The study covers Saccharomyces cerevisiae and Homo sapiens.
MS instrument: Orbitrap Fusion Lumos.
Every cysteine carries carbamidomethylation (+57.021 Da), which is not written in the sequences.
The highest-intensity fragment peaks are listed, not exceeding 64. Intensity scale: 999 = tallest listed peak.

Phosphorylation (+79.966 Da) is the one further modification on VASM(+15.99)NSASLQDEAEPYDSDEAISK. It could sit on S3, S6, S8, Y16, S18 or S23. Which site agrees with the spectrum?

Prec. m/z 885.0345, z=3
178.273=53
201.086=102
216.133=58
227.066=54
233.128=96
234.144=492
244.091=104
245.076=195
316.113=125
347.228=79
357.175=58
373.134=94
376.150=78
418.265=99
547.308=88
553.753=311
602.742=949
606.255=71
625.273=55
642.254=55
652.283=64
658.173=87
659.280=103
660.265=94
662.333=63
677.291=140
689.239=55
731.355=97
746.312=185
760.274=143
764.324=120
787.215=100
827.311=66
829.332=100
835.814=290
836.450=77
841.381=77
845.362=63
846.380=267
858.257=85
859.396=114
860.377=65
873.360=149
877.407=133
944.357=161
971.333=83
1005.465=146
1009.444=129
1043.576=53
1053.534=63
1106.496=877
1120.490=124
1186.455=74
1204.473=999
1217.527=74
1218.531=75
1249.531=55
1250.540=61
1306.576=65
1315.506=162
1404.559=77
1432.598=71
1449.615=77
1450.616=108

VASM(+15.99)NSASLQDEAEPYDS(+79.97)DEAISK, with S18 as the site. Checked against y(7) at 829.332 and y(8) at 944.357: S18 fits, no fit for Y16. Placement on S18 fits y(2) at 234.144, y(4) at 418.265 and y(5) at 547.308; placement on S23 does not. Compatible with y(10)++ at 602.742, y(8) at 944.357 and y(10) at 1204.473: S18. Not compatible: S8.

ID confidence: confident
Peaks accounted for: 201.086 internal-EA, 216.133 y(2)-H2O, 227.066 internal-DE-H2O, 234.144 y(2), 244.091 internal-QD, 245.076 internal-DE, 316.113 internal-DEA, 347.228 y(3), 357.175 internal-LQD, 373.134 internal-QDE, 376.150 internal-PYD, 418.265 y(4), 547.308 y(5), 553.753 y(10)-H3PO4++, 602.742 y(10)++, 606.255 b(6), 658.173 internal-PYDS(+79.97)D, 659.280 b(7)-H2O, 660.265 b(7)-NH3, 662.333 y(6), 677.291 b(7), 731.355 y(7)-H3PO4, 746.312 b(8)-H2O, 764.324 b(8), 787.215 internal-PYDS(+79.97)DE, 829.332 y(7), 846.380 y(8)-H3PO4, 859.396 b(9)-H2O, 860.377 b(9)-NH3, 877.407 b(9), 944.357 y(8), 1005.465 b(10), 1009.444 y(9)-H3PO4, 1106.496 y(10)-H3PO4, 1120.490 b(11), 1186.455 y(10)-H2O, 1204.473 y(10), 1249.531 b(12), 1250.540 b(12) isotope, 1306.576 y(12)-H3PO4, 1315.506 y(11)-H2O, 1404.559 y(12), 1432.598 b(14)-NH3, 1449.615 b(14), 1450.616 b(14) isotope